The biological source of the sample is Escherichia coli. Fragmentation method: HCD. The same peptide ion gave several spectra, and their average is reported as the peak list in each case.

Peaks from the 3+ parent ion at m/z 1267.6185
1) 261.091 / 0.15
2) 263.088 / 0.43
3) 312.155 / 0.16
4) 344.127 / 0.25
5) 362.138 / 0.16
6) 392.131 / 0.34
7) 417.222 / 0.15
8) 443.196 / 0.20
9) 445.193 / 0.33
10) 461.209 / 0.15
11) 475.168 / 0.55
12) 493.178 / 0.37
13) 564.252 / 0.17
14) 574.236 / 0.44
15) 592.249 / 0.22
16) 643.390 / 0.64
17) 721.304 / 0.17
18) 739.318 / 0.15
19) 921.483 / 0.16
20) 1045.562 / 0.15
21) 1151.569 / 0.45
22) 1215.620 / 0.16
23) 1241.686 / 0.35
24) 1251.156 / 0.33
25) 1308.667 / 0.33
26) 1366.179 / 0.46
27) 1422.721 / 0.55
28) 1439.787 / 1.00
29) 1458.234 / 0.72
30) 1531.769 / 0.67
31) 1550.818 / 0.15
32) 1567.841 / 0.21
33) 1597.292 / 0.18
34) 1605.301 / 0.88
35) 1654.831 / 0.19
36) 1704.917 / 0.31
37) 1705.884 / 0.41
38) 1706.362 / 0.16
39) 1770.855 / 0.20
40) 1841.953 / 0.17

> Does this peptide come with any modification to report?
No modification to report.

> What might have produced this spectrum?
MMETVFFALDDAEQLFAHHQPTPVTSVDLLGQGR [high, 99%]

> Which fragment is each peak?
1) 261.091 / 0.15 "internal-ME"
2) 263.088 / 0.43 "b2"
3) 312.155 / 0.16 "n/a"
4) 344.127 / 0.25 "internal-MET-H2O"
5) 362.138 / 0.16 "internal-MET"
6) 392.131 / 0.34 "b3"
7) 417.222 / 0.15 "y4"
8) 443.196 / 0.20 "n/a"
9) 445.193 / 0.33 "n/a"
10) 461.209 / 0.15 "internal-METV"
11) 475.168 / 0.55 "b4-H2O"
12) 493.178 / 0.37 "b4"
13) 564.252 / 0.17 "a5"
14) 574.236 / 0.44 "b5-H2O"
15) 592.249 / 0.22 "b5"
16) 643.390 / 0.64 "y6"
17) 721.304 / 0.17 "b6-H2O"
18) 739.318 / 0.15 "b6"
19) 921.483 / 0.16 "y17++"
20) 1045.562 / 0.15 "y10"
21) 1151.569 / 0.45 "n/a"
22) 1215.620 / 0.16 "y22++"
23) 1241.686 / 0.35 "y12"
24) 1251.156 / 0.33 "y23++"
25) 1308.667 / 0.33 "y24++"
26) 1366.179 / 0.46 "y25++"
27) 1422.721 / 0.55 "y26++"
28) 1439.787 / 1.00 "y14"
29) 1458.234 / 0.72 "y27++"
30) 1531.769 / 0.67 "y28++"
31) 1550.818 / 0.15 "y15-NH3"
32) 1567.841 / 0.21 "y15"
33) 1597.292 / 0.18 "n/a"
34) 1605.301 / 0.88 "y29++"
35) 1654.831 / 0.19 "y30++"
36) 1704.917 / 0.31 "y16"
37) 1705.884 / 0.41 "n/a"
38) 1706.362 / 0.16 "n/a"
39) 1770.855 / 0.20 "n/a"
40) 1841.953 / 0.17 "y17"

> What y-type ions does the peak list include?
y4, y6, y10, y12, y14, y15, y16, y17, y22, y23, y24, y25, y26, y27, y28, y29 and y30.